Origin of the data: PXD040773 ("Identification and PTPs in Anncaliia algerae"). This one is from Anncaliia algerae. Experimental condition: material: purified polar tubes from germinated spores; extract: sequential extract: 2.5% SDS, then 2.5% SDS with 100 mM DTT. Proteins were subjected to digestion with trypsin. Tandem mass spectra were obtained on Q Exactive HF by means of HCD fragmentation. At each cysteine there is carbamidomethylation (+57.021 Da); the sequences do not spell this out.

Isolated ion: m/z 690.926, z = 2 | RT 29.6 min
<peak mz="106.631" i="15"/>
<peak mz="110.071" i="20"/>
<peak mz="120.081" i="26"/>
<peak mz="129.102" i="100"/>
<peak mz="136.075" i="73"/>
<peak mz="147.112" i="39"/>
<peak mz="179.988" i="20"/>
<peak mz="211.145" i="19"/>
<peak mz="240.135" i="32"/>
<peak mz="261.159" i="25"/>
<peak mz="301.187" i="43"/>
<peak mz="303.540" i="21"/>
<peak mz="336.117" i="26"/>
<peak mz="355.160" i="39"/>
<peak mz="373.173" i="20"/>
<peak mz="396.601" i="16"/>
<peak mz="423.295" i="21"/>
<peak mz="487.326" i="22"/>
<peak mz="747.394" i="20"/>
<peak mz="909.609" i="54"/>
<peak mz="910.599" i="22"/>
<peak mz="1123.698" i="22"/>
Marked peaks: [(147.11, "y1 +K"), (261.16, "y2 +N"), (487.33, "y4 +IL"), (909.61, "y8"), (1123.70, "y10 +DV"), (373.17, "b3 +EKD"), (129.10, "y1-H2O"), (240.14, "b2-H2O"), (355.16, "b3-H2O"), (423.30, "internal-PVLI")]
Putative IDs:
#1 EKDVPVLIILNK (confidence 99%)
Mods: none | Chemical formula: C64H113N15O18 | Calculated monoisotopic mass: 1379.8388 Da | Backbone bonds with an ion: 6 of 11 | Protein match: Small GTP-binding protein domain (H312_01419, A0A059F213) | Location: 114-125 | Precursor neutral mass: 1379.837 Da | Order not fixed by the main ion series: E1-K2, P5-I8